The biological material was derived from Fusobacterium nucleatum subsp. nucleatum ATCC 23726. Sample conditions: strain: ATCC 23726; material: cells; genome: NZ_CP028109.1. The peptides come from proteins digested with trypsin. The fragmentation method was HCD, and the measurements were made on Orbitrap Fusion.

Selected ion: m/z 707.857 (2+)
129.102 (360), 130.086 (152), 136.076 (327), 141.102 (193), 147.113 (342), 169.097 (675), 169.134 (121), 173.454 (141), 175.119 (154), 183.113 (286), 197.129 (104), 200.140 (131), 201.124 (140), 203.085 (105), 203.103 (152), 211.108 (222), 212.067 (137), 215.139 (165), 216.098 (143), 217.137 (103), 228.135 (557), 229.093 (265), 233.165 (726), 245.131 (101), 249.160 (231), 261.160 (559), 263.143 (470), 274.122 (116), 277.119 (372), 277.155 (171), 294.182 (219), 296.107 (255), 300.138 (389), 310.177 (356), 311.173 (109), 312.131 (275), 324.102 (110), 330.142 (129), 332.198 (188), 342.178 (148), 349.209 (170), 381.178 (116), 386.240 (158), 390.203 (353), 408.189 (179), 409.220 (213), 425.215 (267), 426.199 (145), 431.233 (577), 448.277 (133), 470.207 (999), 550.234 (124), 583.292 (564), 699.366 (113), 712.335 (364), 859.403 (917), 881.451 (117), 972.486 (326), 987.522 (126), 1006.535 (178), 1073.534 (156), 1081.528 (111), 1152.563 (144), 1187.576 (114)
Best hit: INNTIFEIC[+57.0215]YK
Chance of being right: 0.99
Modified residues: carbamidomethylation on C9
Molecular formula: C64H99N15O19S
Intensity explained: 44%
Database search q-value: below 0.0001
Protein: Phosphoribosylaminoimidazole-succinocarboxamide synthase (purC, D5RA30)
Organism: Fusobacterium nucleatum
Neutral mass: 1413.699 Da
Stretches of unproven order: I1-N2
Explained peaks:
129.102 360 y(1)-H2O
130.086 152 y(1)-NH3
136.076 327 imm Y
141.102 193 ?
147.113 342 y(1)
169.097 675 ?
169.134 121 ?
173.454 141 ?
175.119 154 ?
183.113 286 ?
197.129 104 ?
200.140 131 a(2)
201.124 140 ?
203.085 105 ?
203.103 152 ?
211.108 222 b(2)-NH3
212.067 137 ?
215.139 165 ?
216.098 143 ?
217.137 103 ?
228.135 557 b(2)
229.093 265 ?
233.165 726 ?
245.131 101 ?
249.160 231 ?
261.160 559 ?
263.143 470 ?
274.122 116 ?
277.119 372 ?
277.155 171 ?
294.182 219 ?
296.107 255 ?
300.138 389 ?
310.177 356 y(2)
311.173 109 ?
312.131 275 NNT-H2O internal
324.102 110 ?
330.142 129 NNT internal
332.198 188 ?
342.178 148 b(3)
349.209 170 ?
381.178 116 ?
386.240 158 ?
390.203 353 IFE internal
408.189 179 ?
409.220 213 ?
425.215 267 b(4)-H2O
426.199 145 b(4)-NH3
431.233 577 ?
448.277 133 ?
470.207 999 y(3)
550.234 124 FEIC[+57.0215] internal
583.292 564 y(4)
699.366 113 ?
712.335 364 y(5)
859.403 917 y(6)
881.451 117 ?
972.486 326 y(7)
987.522 126 ?
1006.535 178 ?
1073.534 156 y(8)
1081.528 111 ?
1152.563 144 ?
1187.576 114 y(9)